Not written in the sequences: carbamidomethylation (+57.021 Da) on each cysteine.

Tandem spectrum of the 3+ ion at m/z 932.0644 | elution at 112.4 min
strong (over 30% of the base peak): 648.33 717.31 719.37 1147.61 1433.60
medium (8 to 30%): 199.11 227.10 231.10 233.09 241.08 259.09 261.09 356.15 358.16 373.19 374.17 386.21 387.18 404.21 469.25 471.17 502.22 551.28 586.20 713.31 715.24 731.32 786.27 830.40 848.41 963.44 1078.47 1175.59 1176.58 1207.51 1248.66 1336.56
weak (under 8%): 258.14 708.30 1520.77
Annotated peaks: 404.21 = y3 +QEK, 551.28 = y4 +F, 648.33 = y5 +P, 719.37 = y6 +A, 848.41 = y7 +E, 963.44 = y8 +D, 1078.47 = y9 +D, 1207.51 = y10 +E, 1336.56 = y11 +E, 1433.60 = y12 +P, 717.31 = y12++, 261.09 = b2 +EM, 374.17 = b3 +L, 731.32 = b6 +LED, 830.40 = b7 +V, 258.14 = y2-H2O, 386.21 = y3-H2O, 387.18 = y3-NH3, 708.30 = y12-H2O++, 469.25 = b4-H2O, 713.31 = b6-H2O, 233.09 = a2, 199.11 = internal EP-CO, 227.10 = internal EP, 231.10 = internal EE-CO, 241.08 = internal EE-H2O, 259.09 = internal EE, 358.16 = internal LED, 373.19 = internal PFQ, 471.17 = internal PEED, 502.22 = internal PFQE, 586.20 = internal PEEDD, 715.24 = internal PEEDDE
Matches:
- EMLLEDVGSEEEPEEDDEAPFQEK 0.99
Modifications: none
Formula: C117H176N26O51S
Precursor mass error: +0.5 ppm
Share of listed intensity explained: 83%
Bond coverage: 14 of 23
Protein: Nuclear ubiquitous casein and cyclin-dependent kinase substrate 1 (Nucks1, Q80XU3)
Protein positions: 105-128
Protein's organism: Mus musculus
Precursor neutral mass: 2793.171 Da

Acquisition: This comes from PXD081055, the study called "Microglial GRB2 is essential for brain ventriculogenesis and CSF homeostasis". The sample was taken from Mus musculus. Conditions of this sample: material: whole brain; genotype: microglia-specific Grb2 knockout (Cx3cr1-Cre Grb2 fl/fl); health: hydrocephalus. The digesting enzyme was trypsin. The measurements used Q Exactive Plus as the mass spectrometer and HCD for fragmentation.